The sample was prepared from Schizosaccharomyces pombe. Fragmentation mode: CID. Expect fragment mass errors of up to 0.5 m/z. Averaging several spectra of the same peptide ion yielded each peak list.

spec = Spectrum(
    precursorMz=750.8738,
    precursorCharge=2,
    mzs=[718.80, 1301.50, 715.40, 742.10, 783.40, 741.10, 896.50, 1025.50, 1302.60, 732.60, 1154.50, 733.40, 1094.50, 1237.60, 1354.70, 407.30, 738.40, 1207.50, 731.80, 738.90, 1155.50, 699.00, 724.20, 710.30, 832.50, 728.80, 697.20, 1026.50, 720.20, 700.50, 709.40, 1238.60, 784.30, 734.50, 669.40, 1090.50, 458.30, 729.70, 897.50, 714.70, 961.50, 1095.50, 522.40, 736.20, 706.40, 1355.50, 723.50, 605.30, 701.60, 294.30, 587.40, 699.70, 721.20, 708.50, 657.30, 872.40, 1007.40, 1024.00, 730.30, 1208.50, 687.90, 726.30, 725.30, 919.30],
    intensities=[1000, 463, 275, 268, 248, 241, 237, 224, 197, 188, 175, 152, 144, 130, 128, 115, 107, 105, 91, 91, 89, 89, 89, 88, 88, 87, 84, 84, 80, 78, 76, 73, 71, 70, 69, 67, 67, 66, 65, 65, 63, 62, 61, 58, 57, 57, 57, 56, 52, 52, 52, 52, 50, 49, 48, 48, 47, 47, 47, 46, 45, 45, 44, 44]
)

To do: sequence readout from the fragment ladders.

Precursor at m/z 750.8738 and 2+, hence neutral mass 1499.733 Da.

y-ion ladder, read starting at the C-terminus, from H2O plus a proton (19.018):
y2 294.30: +275.28 = a gap that may be F + K/Q, or K/Q + M(+15.99) (this step gives no order)
y3 407.30: +113.00 = L/I
y4 522.40: +115.10 = D
y5 669.40: +147.00 = perhaps F, or M(+15.99)
y6 783.40: +114.00 = N
y7 896.50: +113.10 = L/I
y8 1025.50: +129.00 = E
y9 1154.50: +129.00 = E
y10 1301.50: +147.00 = F
Beyond the last y ion, up to the whole peptide (MH+): 199.24 = a gap that may be A + K/Q (this step gives no order)

b series | from N-terminus | start H+ (1.007):
b(n) 605.30: +604.29 = an unassigned stretch
b(n) 832.50: +227.20 = a gap that may be A + R, or K/Q + V, or L/I + N (this step gives no order)
b(n) 1094.50: +262.00 = a gap that may be D + F, or D + M(+15.99), or M + M, or V + Y (this step gives no order)
b(n) 1207.50: +113.00 = L/I
b(n) 1354.70: +147.20 = F
From the final b ion to the whole peptide (MH+ minus water): 128.03 = K/Q

Combined: <gap 199.24>FEELN<gap 147.00>DLF(K/Q). These steps give only the mass of each gap. Each L may be isoleucine.

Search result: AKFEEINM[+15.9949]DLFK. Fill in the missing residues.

AK accounts for the 199.24 gap (calc. 199.132).
M[+15.9949] accounts for the 147.00 gap (calc. 147.035).
The whole peptide comes to 1499.733 Da, against 1499.733 measured.

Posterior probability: 99%
What each peak is: 294.30 is y2; 407.30 is y3; 522.40 is y4; 669.40 is y5; 783.40 is y6; 896.50 is y7; 1025.50 is y8; 1154.50 is y9; 1301.50 is y10; 715.40 is y11^2; 605.30 is b5; 832.50 is b7; 1094.50 is b9; 1207.50 is b10; 1354.70 is b11; 706.40 is y11-H2O^2; 458.30 is b4-H2O; 587.40 is b5-H2O; 700.50 is b6-H2O; 961.50 is b8-H2O; 742.10 is parent-H2O^2; 784.30 is y6 isotope; 897.50 is y7 isotope; 1026.50 is y8 isotope; 1095.50 is b9 isotope; 1155.50 is y9 isotope; 1208.50 is b10 isotope; 1302.60 is y10 isotope; 1355.50 is b11 isotope